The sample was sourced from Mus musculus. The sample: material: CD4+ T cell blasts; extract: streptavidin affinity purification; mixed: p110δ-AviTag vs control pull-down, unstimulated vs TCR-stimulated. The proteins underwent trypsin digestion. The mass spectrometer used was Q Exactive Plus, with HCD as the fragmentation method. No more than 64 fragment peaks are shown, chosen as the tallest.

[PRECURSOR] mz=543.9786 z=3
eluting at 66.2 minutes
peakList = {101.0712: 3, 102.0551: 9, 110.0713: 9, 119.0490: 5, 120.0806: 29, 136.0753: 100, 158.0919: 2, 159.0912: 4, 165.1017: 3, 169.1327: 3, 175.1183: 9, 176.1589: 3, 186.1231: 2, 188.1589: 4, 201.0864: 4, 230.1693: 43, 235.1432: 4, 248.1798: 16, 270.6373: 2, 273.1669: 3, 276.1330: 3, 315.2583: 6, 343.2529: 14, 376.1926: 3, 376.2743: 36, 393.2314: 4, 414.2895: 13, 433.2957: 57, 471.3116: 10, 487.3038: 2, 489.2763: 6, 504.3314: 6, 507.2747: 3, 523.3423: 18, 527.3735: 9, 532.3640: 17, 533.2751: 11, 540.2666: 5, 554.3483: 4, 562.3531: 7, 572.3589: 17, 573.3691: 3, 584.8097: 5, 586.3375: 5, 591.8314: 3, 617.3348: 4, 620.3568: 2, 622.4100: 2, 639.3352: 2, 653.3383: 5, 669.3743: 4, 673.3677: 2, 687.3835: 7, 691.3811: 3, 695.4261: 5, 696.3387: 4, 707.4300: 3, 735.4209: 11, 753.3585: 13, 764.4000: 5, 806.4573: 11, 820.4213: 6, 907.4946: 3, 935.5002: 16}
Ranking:
#1 (+229.16)-IQTYAEYVGK(+229.16) | very high
Modified residues: a TMT 6/10/11-plex tag on the N-terminus and a TMT 6/10/11-plex tag on K10
Calculated mass: 1628.9180 Da
Mass error: -2.4 ppm
Organism: Mus musculus
Observed mass: 1628.914 Da
Fragment matches: 101.0712 = Q immonium | 102.0551 = E immonium | 136.0753 = Y immonium | 201.0864 = int(AE) | 230.1693 = whole tag | 315.2583 = a1 | 343.2529 = b1 | 376.2743 = y1 | 433.2957 = y2 | 471.3116 = b2 | 532.3640 = y3 | 554.3483 = b3-H2O | 572.3589 = b3 | 695.4261 = y4 | 707.4300 = a4 | 735.4209 = b4 | 806.4573 = b5 | 935.5002 = b6